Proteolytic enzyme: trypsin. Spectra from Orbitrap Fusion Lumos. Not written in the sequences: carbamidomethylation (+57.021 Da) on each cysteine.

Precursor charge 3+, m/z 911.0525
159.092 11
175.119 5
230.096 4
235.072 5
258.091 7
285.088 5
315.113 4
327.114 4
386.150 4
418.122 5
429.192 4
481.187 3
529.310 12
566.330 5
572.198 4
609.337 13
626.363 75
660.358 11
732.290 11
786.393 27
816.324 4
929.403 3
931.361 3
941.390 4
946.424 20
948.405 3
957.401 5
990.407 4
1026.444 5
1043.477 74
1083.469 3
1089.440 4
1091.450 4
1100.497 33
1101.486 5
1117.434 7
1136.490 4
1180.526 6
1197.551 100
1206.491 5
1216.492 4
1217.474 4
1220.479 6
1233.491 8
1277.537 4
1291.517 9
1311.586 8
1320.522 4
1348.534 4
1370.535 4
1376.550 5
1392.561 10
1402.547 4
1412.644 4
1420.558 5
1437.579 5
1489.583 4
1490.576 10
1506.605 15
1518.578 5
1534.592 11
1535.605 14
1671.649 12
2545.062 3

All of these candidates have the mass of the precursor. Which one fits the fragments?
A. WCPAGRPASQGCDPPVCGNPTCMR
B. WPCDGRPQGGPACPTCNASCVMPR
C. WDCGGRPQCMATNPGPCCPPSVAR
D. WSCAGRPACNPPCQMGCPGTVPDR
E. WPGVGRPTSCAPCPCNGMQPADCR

Answer C: WDCGGRPQCMATNPGPCCPPSVAR. b and y ions that find a matching peak: 2 for A, 2 for B, 17 for C, 2 for D and 2 for E.

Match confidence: very strong
Ions assigned:
175.12 → y1
529.31 → y5
626.36 → y6
786.39 → y7
946.42 → y8
1043.48 → y9
1100.50 → y10
1197.55 → y11
1311.59 → y12
1412.64 → y13
2545.06 → y23
732.29 → b6
957.40 → b8
1117.43 → b9
1420.56 → b12
1534.59 → b13
816.32 → b14(2+)
609.34 → y6-NH3
929.40 → y8-NH3
1026.44 → y9-NH3
1083.47 → y10-NH3
1180.53 → y11-NH3
1402.55 → b12-H2O
1671.65 → b15-NH3
1089.44 → a9
1392.56 → a12
1506.61 → a13
230.10 → PC-CO internal
258.09 → PC internal
315.11 → GPC internal
386.15 → PQC internal
418.12 → PCC internal
572.20 → PGPCC internal
159.09 → W immonium
1535.61 → b13 iso1